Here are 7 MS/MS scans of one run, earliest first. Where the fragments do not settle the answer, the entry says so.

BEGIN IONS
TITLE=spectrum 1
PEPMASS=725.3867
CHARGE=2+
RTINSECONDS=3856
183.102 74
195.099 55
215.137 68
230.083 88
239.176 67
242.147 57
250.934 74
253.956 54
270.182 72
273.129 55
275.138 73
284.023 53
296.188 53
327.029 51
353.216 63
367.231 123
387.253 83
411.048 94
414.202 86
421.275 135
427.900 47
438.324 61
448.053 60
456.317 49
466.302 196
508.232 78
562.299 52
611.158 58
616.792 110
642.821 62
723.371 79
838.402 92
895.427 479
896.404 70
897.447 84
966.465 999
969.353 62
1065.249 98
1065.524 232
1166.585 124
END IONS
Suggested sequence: GLLTVAGDGSYQLR - 90%
Modified residues: none
Formula: C63H104N18O21
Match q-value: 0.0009
Stretches of unproven order: G1-L3, G9-R14
Peak identities:
723.371	y6
838.402	y7
895.427	y8
966.465	y9
1065.524	y10
1166.585	y11
562.299	y4-NH3
367.231	b4-H2O
466.302	b5-H2O
215.137	internal-LT

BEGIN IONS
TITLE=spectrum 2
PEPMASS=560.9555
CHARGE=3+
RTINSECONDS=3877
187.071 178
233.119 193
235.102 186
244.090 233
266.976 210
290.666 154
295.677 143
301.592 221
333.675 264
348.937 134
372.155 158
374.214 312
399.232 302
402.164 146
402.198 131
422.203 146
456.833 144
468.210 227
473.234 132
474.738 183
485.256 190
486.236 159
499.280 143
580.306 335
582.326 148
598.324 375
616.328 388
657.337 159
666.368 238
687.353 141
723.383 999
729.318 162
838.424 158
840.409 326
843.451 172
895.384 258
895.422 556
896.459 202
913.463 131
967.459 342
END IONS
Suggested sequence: SGSGLLTVAGDGSYQLR - 85%; else anything else - 15%
Modified residues: none
Formula: C71H117N21O26
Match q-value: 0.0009
Stretches of unproven order: S1-L5, L6-T7, V8-A9, S13-R17
Peak identities:
666.368	y5
723.383	y6
895.422	y8
402.198	b5
616.328	b7
843.451	b10
399.232	y3-NH3
474.738	y9-H2O++
598.324	b7-H2O

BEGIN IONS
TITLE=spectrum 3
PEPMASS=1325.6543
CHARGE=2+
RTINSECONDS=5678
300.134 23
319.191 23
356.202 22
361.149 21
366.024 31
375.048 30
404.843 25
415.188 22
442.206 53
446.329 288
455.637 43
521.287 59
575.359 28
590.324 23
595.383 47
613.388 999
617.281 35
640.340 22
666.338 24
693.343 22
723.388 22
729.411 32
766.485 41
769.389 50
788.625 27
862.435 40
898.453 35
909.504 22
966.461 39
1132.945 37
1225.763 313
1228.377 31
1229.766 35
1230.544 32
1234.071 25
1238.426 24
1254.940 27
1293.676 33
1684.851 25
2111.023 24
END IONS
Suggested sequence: WPSAVVEGGSSGSGLLTVAGDGSYQLR - 60%; else anything else - 40%
Peak identities:
723.388	y6
966.461	y9
442.206	b4
640.340	b6
769.389	b7
1684.851	b18

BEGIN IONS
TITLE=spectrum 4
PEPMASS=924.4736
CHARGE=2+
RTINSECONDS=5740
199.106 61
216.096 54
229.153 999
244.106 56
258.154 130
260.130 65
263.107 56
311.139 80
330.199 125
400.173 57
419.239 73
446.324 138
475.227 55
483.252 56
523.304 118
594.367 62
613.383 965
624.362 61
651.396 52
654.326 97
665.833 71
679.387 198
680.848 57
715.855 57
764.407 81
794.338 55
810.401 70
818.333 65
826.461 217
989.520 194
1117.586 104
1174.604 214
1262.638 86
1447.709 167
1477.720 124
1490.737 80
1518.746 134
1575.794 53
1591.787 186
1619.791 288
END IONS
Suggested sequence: RTPPAGVFYQGWSATPI - 99%
Modified residues: none
Formula: C87H126N22O23
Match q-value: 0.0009
Stretches of unproven order: R1-T2, P3-A5, G6-V7, P16-I17
Peak identities:
229.153	y2
330.199	y3
258.154	b2
523.304	b5
679.387	b7
826.461	b8
989.520	b9
1117.586	b10
1174.604	b11
680.848	b12++
1447.709	b13
1518.746	b14
1619.791	b15
810.401	b15++
715.855	b13-NH3++
651.396	a7
199.106	internal-TP
244.106	internal-GW
311.139	internal-FY

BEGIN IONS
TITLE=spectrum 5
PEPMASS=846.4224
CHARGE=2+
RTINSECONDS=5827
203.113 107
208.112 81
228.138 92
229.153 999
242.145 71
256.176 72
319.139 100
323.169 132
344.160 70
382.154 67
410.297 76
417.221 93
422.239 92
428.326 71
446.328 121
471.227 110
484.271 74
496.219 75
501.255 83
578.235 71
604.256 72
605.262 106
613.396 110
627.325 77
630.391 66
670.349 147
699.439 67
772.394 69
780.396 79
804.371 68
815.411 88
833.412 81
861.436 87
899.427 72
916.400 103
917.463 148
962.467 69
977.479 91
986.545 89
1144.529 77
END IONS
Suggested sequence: TPPAGVFYQGWSATPI - 60%; else anything else - 40%
Peak identities:
229.153	y2
670.349	b7
833.412	b8
815.411	b8-H2O
323.169	internal-PPAG
422.239	internal-PPAGV
496.219	internal-FYQG

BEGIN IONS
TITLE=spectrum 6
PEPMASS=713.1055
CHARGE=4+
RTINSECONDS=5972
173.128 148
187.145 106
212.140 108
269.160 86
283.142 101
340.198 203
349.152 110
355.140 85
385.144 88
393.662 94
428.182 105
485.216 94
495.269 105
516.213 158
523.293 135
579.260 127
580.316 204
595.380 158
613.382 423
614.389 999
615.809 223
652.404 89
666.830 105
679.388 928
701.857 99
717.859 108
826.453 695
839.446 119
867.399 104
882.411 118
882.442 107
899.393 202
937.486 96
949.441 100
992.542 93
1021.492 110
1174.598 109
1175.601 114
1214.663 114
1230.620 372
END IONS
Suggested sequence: RTPPAGVFYQGWSATPIANGSLGHDIH - 90%
Modified residues: none
Formula: C129H189N37O37
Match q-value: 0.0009
Stretches of unproven order: R1-A5, Q10-G11, W12-S13, A14-T15, P16-A18, N19-D25, I26-H27
Peak identities:
269.160	y2
949.441	y9
1230.620	y12
615.809	y12++
701.857	y14++
523.293	b5
580.316	b6
679.388	b7
340.198	b7++
826.453	b8
495.269	b9++
1174.598	b11
349.152	internal-YQG
1175.601	b11 isotope

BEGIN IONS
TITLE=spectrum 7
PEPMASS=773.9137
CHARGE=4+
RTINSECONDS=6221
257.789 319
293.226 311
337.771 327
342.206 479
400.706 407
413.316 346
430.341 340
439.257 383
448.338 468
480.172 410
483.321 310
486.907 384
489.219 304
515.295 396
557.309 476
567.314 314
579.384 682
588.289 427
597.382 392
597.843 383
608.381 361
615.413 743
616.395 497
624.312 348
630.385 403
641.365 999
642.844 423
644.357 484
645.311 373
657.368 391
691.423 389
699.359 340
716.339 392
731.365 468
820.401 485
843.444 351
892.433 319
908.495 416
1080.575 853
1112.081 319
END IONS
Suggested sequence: PYWSPVIEGDTLTVELVLPANLQPGDLR - 60%; else anything else - 40%
Peak identities:
557.309	y5
1080.575	y10
843.444	b7

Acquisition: The protease used was trypsin. Spectrometer: impact II.